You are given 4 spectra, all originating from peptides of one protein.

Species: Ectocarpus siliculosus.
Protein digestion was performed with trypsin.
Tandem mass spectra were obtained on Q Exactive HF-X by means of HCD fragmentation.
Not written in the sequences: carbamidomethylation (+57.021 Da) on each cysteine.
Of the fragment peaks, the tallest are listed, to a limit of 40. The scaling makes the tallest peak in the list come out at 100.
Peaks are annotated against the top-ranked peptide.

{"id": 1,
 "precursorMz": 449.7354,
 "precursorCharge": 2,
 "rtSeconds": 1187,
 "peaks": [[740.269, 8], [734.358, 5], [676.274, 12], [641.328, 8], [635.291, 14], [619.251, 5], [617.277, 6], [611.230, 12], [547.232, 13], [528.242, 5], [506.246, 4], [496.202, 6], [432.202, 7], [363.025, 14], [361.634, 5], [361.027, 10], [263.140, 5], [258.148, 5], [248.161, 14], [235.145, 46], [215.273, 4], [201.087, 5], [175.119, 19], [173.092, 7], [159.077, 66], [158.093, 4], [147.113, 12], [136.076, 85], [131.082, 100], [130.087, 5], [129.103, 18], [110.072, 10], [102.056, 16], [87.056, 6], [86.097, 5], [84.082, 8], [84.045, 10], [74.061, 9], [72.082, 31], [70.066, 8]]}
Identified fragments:
mz,ion
72.082,V immonium
74.061,a1
84.045,E-H2O immonium
84.082,K-NH3 immonium
86.097,L/I immonium
102.056,E immonium
110.072,H immonium
129.103,y1-H2O
130.087,y1-NH3
131.082,a2
147.113,y1
159.077,b2
258.148,b3
528.242,y4
641.328,y5
Possible sequences: {"TGVIDEHK": "near certain, 99%"}

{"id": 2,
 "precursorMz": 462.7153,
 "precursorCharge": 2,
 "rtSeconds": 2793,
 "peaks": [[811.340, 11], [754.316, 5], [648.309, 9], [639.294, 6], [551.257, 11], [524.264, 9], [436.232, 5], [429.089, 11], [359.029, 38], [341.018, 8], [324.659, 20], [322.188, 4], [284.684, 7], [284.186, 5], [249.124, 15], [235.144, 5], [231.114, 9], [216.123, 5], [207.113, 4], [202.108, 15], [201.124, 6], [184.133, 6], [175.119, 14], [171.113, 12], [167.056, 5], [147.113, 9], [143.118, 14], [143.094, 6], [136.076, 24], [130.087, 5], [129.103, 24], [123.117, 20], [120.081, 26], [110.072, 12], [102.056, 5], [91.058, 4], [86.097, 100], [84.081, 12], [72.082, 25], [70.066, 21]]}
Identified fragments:
mz,ion
86.097,L/I immonium
120.081,F immonium
143.118,a2
171.113,b2
175.119,y1
322.188,y2
524.264,y4
639.294,y5
754.316,y6
811.340,y7
Possible sequences: {"LGDDAMFR": "near certain, 99%"}

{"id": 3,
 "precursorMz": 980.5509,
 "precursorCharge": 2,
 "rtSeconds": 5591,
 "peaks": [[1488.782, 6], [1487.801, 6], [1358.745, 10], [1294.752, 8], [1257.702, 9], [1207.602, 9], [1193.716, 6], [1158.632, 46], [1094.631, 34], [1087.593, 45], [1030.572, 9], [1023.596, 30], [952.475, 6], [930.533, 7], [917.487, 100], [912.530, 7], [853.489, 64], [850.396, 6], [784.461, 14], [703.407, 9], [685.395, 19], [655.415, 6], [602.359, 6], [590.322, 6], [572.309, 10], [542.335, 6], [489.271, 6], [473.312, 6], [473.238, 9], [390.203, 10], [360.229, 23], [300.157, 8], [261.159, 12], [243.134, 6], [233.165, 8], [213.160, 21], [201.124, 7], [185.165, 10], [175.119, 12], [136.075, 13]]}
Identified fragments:
mz,ion
175.119,y1
185.165,a2
201.124,int TV
213.160,b2
233.165,int IF-CO
243.134,int LE
261.159,int IF
360.229,b3
390.203,int FLE
473.312,b4
602.359,b5
685.395,b6-H2O
703.407,b6
784.461,b7-H2O
853.489,y9-CH4SO
912.530,b9-H2O
917.487,y9
930.533,b9
1023.596,y11-CH4SO
1030.572,y10
1087.593,y11
1094.631,y12-CH4SO
1158.632,y12
1257.702,y13
1294.752,y14-CH4SO
1358.745,y14
1487.801,y15
Possible sequences: {"VIFLETVAGIPGM[Oxidation]VAGTLR": "near certain, 99%"}

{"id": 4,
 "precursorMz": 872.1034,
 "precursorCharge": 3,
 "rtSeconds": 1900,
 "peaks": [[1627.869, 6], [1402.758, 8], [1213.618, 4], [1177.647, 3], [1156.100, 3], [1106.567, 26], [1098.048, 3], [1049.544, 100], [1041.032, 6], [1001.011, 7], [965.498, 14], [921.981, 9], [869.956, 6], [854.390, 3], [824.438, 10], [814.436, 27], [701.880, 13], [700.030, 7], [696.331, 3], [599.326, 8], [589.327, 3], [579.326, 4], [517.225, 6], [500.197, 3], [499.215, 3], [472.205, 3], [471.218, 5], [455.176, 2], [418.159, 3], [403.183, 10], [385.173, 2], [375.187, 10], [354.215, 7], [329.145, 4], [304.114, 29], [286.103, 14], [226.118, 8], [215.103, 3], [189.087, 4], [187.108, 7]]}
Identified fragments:
mz,ion
187.108,int DV-CO
189.087,b2
215.103,int DV
226.118,int QP
286.103,b3-H2O
304.114,b3
329.145,int DVN
354.215,int PQK
375.187,a4
385.173,b4-H2O
403.183,b4
471.218,int PASSQ
499.215,b5-H2O
500.197,b5-NH3
517.225,b5
579.326,int PQPQK
589.327,y11++
599.326,y6
701.880,y13++
814.436,y15++
824.438,y8
869.956,y16-NH3++
921.981,y17++
965.498,y18++
1001.011,y19++
1041.032,y20-NH3++
1049.544,y10
1098.048,y21-NH3++
1106.567,y21++
1156.100,y22++
1177.647,y11
1213.618,y23++
1402.758,y13
1627.869,y15
Possible sequences: {"STDVNPASSQPQPQKPQPQPQAGRA": "near certain, 99%"}

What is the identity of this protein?
Alternative oxidase isoform A (Esi_0071_0022, D7G615).

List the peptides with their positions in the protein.
TGVIDEHK (174-181), VIFLETVAGIPGMVAGTLR (186-204), LGDDAMFR (317-324), STDVNPASSQPQPQKPQPQPQAGRA (398-422).

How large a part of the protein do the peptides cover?
The peptides include 60 of the 422 residues of the protein (14%).